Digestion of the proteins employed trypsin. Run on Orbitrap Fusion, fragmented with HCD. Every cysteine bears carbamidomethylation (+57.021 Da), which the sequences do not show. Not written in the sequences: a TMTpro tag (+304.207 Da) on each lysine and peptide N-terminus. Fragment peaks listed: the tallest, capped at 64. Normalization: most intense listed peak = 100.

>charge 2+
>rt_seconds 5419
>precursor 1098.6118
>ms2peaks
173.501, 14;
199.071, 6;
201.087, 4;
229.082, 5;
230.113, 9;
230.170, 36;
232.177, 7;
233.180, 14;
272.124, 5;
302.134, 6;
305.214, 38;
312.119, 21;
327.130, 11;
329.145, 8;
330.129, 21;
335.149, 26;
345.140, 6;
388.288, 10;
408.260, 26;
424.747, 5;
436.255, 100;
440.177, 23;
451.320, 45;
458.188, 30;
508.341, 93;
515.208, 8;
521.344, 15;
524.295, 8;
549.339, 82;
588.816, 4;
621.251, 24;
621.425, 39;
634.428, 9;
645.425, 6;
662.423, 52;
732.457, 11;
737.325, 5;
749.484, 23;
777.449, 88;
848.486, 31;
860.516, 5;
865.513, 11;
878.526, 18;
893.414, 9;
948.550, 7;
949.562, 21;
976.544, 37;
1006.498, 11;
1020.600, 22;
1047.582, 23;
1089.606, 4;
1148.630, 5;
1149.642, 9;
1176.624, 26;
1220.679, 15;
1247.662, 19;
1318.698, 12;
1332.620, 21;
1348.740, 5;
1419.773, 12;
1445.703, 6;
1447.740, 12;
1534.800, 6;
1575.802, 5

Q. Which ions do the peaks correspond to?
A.
- y1, 451.320
- y2, 508.341
- y3, 621.425
- y4, 749.484
- y5, 878.526
- y6, 949.562
- y7, 1020.600
- y8, 1149.642
- y9, 1220.679
- y10, 1348.740
- y11, 1419.773
- y12, 1534.800
- b1, 436.255
- b2, 549.339
- b3, 662.423
- b4, 777.449
- b5, 848.486
- b6, 976.544
- b7, 1047.582
- b8, 1176.624
- b9, 1247.662
- b10, 1318.698
- b11, 1447.740
- b12, 1575.802
- y4-NH3, 732.457
- y5-H2O, 860.516
- a1, 408.260
- a2, 521.344
- a3, 634.428
- a6, 948.550
- a8, 1148.630
- precursor-H2O^2, 1089.606
- int AE, 201.087
- int AEA, 272.124
- int QAE, 329.145
- cleaved tag, 305.214

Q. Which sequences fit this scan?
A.
1. MLIDAQAEAAEQLGK 99%